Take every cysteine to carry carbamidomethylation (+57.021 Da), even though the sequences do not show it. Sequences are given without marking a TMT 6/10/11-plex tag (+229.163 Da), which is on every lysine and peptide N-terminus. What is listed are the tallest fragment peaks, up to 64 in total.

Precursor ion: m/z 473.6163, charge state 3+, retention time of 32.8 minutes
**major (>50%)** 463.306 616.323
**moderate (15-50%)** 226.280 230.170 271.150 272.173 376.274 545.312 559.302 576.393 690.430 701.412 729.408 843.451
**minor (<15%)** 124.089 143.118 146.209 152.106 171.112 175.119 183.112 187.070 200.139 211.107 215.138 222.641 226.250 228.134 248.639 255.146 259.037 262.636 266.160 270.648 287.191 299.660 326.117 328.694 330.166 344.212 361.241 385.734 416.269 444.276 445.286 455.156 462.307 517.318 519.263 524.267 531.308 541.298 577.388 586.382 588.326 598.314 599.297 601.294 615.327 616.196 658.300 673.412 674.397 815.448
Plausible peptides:
1) GGQSGLNLSK (confident)
Modifications: only the fixed ones; Error: -1.7 ppm; Explained intensity: 64%; Cleavages seen: 8 of 9; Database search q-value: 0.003; Species: Homo sapiens; Order not shown by the fragments: Q3-S4
Fragment matches: int(GL-CO) at 143.118; int(GL) at 171.112; int(LN-CO) at 200.139; int(LN) at 228.134; cleaved tag at 230.170; b(1) at 287.191; b(2) at 344.212; y(1) at 376.274; a(3) at 444.276; y(2) at 463.306; a(4) at 531.308; b(4) at 559.302; y(3) at 576.393; a(5) at 588.326; b(5)-H2O at 598.314; b(5)-NH3 at 599.297; b(5) at 616.323; y(4)-NH3 at 673.412; y(4) at 690.430; a(6) at 701.412; b(6) at 729.408; b(7) at 843.451

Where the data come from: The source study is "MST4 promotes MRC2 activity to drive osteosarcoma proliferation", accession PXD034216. The sample comes from Homo sapiens. Proteolysis: trypsin. The measurements used Orbitrap Fusion as the mass spectrometer and HCD for fragmentation.